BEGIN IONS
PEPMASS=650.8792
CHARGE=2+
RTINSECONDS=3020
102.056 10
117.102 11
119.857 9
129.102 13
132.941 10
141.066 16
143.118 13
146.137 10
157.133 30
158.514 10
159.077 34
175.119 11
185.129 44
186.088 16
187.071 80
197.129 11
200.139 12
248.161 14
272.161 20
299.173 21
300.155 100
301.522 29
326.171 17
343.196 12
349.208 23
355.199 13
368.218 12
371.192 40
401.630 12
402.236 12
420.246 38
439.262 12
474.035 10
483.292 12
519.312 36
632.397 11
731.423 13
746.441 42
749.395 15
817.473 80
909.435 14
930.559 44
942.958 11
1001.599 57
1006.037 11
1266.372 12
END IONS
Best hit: GEIALANIVATTK (almost certain, 99%)
Mods: none
Calculated mass: 1299.7398 Da
Precursor mass error: +3.1 ppm
Explained intensity: 72%
Cleavages seen: 10 of 12
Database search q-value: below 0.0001
Explained peaks:
- 300.16: b3
- 817.47: y8
- 187.07: b2
- 1001.60: y10
- 185.13: int(IA)
- 930.56: y9
- 746.44: y7
- 371.19: b4
- 420.25: y4
- 519.31: y5
- 159.08: a2
- 157.13: int(IA-CO)
- 349.21: y3
- 299.17: int(LAN)
- 272.16: a3
- 186.09: int(AN)
- 248.16: y2
- 129.10: y1-H2O
- 402.24: y4-H2O
- 343.20: a4
- 632.40: y6
- 102.06: immonium E

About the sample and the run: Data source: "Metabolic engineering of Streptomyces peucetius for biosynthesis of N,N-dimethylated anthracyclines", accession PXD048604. Species: Streptomyces peucetius subsp. caesius. Peptides were generated by digestion with trypsin. How were the spectra acquired? On Q Exactive HF, using HCD.